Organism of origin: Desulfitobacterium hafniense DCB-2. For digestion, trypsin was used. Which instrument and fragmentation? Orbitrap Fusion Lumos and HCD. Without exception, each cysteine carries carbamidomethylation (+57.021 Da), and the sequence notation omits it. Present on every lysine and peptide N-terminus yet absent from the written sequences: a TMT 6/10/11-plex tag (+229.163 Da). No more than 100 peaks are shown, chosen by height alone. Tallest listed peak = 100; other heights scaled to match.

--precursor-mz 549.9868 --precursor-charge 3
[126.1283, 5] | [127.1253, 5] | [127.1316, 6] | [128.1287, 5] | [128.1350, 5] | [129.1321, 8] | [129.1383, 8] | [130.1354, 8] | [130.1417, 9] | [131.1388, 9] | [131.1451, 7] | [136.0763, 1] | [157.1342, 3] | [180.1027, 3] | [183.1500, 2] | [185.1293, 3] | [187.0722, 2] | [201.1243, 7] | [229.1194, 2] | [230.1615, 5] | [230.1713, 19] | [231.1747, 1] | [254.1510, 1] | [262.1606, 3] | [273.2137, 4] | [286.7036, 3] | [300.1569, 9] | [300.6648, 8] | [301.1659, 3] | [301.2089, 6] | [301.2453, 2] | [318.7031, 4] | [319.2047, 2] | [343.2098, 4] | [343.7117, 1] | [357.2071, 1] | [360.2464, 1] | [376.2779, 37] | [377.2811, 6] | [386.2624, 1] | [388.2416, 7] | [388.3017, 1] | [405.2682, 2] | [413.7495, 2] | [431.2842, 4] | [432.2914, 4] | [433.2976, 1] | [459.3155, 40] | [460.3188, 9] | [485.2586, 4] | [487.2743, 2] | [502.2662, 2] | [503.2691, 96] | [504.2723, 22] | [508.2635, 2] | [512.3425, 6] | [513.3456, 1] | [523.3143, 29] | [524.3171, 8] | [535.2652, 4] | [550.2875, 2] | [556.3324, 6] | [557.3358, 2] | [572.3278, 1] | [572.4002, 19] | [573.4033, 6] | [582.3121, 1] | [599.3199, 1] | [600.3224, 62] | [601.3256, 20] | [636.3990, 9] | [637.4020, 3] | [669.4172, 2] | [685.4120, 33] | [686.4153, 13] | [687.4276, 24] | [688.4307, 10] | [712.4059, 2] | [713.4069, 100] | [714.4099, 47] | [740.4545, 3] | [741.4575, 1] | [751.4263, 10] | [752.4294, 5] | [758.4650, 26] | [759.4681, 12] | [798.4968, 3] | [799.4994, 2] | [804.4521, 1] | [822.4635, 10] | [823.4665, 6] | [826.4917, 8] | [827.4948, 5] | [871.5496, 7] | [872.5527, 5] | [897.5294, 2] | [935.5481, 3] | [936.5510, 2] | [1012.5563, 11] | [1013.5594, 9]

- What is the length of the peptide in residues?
  It has 11 residues.

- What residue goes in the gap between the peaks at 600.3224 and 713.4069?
  Between the peaks lies a gap of 113.0845, matching leucine or isoleucine (L/I), for which the residue mass is 113.0841.

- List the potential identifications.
  1) ASDPIIADLM[+15.9949]K: 99%

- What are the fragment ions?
  126.1283	tag reporter
127.1253	tag reporter
127.1316	tag reporter
128.1287	tag reporter
128.1350	tag reporter
129.1321	tag reporter
129.1383	tag reporter
130.1354	tag reporter
130.1417	tag reporter
131.1388	tag reporter
131.1451	tag reporter
157.1342	int(IA-CO)
185.1293	int(IA)
187.0722	int(AD)
201.1243	int(DL-CO)
229.1194	int(DL)
230.1615	y2-CH4SO 2+
230.1713	whole tag
231.1747	whole tag M+1
262.1606	y2 2+
273.2137	a1
286.7036	y3-CH4SO 2+
300.1569	int(IAD)
301.2089	b1
318.7031	y3 2+
319.2047	y3 2+ M+1
360.2464	a2
376.2779	y1
377.2811	y1 M+1
388.2416	b2
459.3155	y2-CH4SO
460.3188	y2-CH4SO M+1
485.2586	b3-H2O
503.2691	b3
504.2723	b3 M+1
523.3143	y2
524.3171	y2 M+1
572.3278	a4
572.4002	y3-CH4SO
573.4033	y3-CH4SO M+1
582.3121	b4-H2O
600.3224	b4
601.3256	b4 M+1
636.3990	y3
637.4020	y3 M+1
685.4120	a5
686.4153	a5 M+1
687.4276	y4-CH4SO
688.4307	y4-CH4SO M+1
713.4069	b5
714.4099	b5 M+1
751.4263	y4
752.4294	y4 M+1
758.4650	y5-CH4SO
759.4681	y5-CH4SO M+1
798.4968	a6
799.4994	a6 M+1
804.4521	y5-H2O
822.4635	y5
823.4665	y5 M+1
826.4917	b6
827.4948	b6 M+1
871.5496	y6-CH4SO
872.5527	y6-CH4SO M+1
897.5294	b7
935.5481	y6
936.5510	y6 M+1
1012.5563	b8
1013.5594	b8 M+1

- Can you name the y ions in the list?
  y1, y2, y3, y4, y5 and y6.